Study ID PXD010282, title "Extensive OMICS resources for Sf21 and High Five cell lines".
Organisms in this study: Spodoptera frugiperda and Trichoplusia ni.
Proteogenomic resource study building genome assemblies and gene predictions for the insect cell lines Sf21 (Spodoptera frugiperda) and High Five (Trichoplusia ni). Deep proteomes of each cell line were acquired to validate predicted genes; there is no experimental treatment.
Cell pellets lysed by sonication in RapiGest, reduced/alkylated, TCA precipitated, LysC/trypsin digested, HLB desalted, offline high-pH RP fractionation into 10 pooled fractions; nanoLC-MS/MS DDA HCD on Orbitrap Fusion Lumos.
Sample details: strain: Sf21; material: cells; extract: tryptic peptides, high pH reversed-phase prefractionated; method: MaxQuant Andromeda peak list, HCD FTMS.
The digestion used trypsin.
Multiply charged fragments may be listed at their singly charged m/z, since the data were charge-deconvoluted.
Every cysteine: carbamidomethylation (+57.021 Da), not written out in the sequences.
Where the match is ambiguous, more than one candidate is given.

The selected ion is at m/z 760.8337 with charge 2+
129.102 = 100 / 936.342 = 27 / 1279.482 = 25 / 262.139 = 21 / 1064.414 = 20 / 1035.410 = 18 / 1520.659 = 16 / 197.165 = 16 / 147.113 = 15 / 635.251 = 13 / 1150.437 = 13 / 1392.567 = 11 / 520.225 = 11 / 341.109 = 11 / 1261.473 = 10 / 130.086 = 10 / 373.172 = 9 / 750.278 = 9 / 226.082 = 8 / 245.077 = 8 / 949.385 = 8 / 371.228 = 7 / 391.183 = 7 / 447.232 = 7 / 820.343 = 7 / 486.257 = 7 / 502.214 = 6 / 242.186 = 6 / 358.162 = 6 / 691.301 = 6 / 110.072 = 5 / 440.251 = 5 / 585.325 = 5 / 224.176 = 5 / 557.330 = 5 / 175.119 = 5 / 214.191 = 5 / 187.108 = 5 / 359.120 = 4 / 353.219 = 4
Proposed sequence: KIEDVGEDDEEDK
Estimated confidence: 99%
PTMs: none | Elemental formula: C61H97N15O30 | Monoisotopic mass: 1519.6526 Da | Observed mass: 1519.653 Da | Cleavage: one end was not made by the enzyme
Assigned peaks: 147.113 [y1+], 262.139 [y2+], 391.183 [y3+], 520.225 [y4+], 635.251 [y5+], 750.278 [y6+], 936.342 [y8+], 1035.410 [y9+], 1150.437 [y10+], 1279.482 [y11+], 1392.567 [y12+], 242.186 [b2+], 371.228 [b3+], 486.257 [b4+], 585.325 [b5+], 129.102 [y1-H2O+], 130.086 [y1-NH3+], 373.172 [y3-H2O+], 502.214 [y4-H2O+], 1261.473 [y11-H2O+], 224.176 [b2-H2O+], 353.219 [b3-H2O+], 214.191 [a2+], 557.330 [a5+], 1520.659 [p+], 245.077 [ED internal], 358.162 [IED internal]